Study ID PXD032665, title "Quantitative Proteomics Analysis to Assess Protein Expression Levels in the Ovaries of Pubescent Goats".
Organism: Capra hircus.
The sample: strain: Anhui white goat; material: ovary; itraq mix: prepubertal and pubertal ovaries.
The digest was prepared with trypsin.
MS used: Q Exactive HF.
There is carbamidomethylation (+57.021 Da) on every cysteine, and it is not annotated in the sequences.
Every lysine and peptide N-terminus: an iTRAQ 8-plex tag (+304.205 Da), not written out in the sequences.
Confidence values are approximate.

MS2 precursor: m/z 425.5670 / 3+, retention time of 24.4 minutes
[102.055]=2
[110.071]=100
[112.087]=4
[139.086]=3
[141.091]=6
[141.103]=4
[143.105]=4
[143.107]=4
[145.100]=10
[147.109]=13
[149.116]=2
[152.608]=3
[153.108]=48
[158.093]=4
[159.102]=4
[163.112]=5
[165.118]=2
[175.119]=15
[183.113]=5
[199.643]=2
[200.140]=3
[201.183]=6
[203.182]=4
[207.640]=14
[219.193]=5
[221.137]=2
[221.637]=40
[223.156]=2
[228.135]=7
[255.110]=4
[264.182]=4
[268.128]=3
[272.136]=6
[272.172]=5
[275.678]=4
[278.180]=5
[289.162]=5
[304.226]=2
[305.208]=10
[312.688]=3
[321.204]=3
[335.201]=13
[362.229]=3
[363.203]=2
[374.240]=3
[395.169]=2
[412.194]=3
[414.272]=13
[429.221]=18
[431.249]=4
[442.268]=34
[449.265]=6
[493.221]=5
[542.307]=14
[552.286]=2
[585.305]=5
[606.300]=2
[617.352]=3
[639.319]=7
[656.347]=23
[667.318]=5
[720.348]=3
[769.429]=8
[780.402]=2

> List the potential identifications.
* HLNLGM(ox)NR: confident, 99%

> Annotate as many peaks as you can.
110.071 imm(H); 112.087 imm(R-NH3); 158.093 y1-NH3; 175.119 y1; 200.140 internal LN-CO; 221.637 b1²⁺; 228.135 internal LN; 272.136 y2-NH3; 278.180 b2²⁺; 289.162 y2; 305.208 whole tag; 335.201 b3²⁺; 414.272 a1; 429.221 y4-CH4SO; 442.268 b1; 493.221 y4; 606.300 y5; 656.347 y6-CH4SO; 720.348 y6; 769.429 y7-CH4SO